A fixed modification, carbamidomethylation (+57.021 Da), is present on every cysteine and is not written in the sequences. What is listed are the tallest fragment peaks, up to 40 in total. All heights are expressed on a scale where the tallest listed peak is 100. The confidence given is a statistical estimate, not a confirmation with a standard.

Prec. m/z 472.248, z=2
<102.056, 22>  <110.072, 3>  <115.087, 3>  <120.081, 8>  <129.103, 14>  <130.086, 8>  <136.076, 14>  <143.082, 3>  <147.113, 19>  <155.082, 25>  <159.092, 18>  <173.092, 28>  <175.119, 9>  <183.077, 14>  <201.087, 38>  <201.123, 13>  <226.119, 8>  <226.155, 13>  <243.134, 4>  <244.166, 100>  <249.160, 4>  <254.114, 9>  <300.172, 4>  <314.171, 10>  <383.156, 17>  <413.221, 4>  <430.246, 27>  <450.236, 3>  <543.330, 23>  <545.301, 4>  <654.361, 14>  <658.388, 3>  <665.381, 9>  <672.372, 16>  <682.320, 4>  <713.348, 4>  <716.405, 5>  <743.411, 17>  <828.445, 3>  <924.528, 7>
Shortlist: {"EAAELWPK": "99%"}
Modified residues: none | Formula: C44H66N10O13 | Bond coverage: 6 of 7 | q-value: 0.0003 | Protein: 60S ribosomal protein L23, putative (Tb09.211.2630, Q38DP2) | Residues: 123-130 | Precursor neutral mass: 942.481 Da | Order not shown by the fragments: E1-A2
Explained peaks:
| m/z | ion |
|---|---|
| 102.056 | a1+ |
| 115.087 | int(AA-CO) |
| 129.103 | y1-H2O+ |
| 130.086 | y1-NH3+ |
| 143.082 | int(AA) |
| 147.113 | y1+ |
| 159.092 | immonium W |
| 173.092 | a2+ |
| 183.077 | b2-H2O+ |
| 201.087 | b2+ |
| 226.155 | y2-H2O+ |
| 243.134 | int(EL) |
| 244.166 | y2+ |
| 254.114 | b3-H2O+ |
| 300.172 | int(LW) |
| 314.171 | int(AEL) |
| 383.156 | b4-H2O+ |
| 413.221 | y3-NH3+ |
| 430.246 | y3+ |
| 543.330 | y4+ |
| 654.361 | y5-H2O+ |
| 672.372 | y5+ |
| 682.320 | b6-H2O+ |
| 743.411 | y6+ |

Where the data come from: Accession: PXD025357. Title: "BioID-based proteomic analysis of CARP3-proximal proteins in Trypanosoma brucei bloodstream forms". Material from Trypanosoma brucei was analysed. Sample conditions: material: cells; time: bloodstream form. Protein cleavage by trypsin. The instrument in this experiment was Q Exactive. Fragments with a clear isotope pattern were recalculated as singly charged ions.